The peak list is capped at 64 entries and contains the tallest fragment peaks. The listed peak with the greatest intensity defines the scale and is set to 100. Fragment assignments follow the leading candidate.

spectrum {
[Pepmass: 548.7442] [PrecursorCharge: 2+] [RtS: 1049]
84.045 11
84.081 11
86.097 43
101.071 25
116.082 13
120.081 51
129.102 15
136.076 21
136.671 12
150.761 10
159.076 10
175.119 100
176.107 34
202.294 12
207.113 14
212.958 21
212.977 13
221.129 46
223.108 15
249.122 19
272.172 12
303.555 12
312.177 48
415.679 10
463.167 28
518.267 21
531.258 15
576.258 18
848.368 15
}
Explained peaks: {"immonium Q-NH3": 84.05, "immonium L/I": 86.10, "immonium Q": 101.07, "immonium F": 120.08, "internal TG": 159.08, "y_1": 175.12, "a_2": 221.13, "b_2": 249.12, "y_2": 312.18, "y_7-H2O^2": 415.68, "y_3": 463.17, "y_4": 576.26, "y_7": 848.37}
Interpretation: FTGSQIC[+47.9847]HR
Conf.: 90%
Formula: C44H69N15O16S | Theoretical neutral mass: 1095.4767 Da | Precursor mass error: -2.6 ppm | Explained intensity: 63% | Cleavages seen: 5 of 8 | Protein match: Cytochrome b-c1 complex subunit 1, mitochondrial (UQCRC1, P31800) | Location: 270-278 | Order not shown by the fragments: F1-T2, G3-Q5

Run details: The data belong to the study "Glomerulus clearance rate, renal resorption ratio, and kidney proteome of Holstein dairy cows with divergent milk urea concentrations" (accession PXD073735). Taxon: Bos taurus. Protein digestion was performed with trypsin. MS/MS acquired on Q Exactive HF.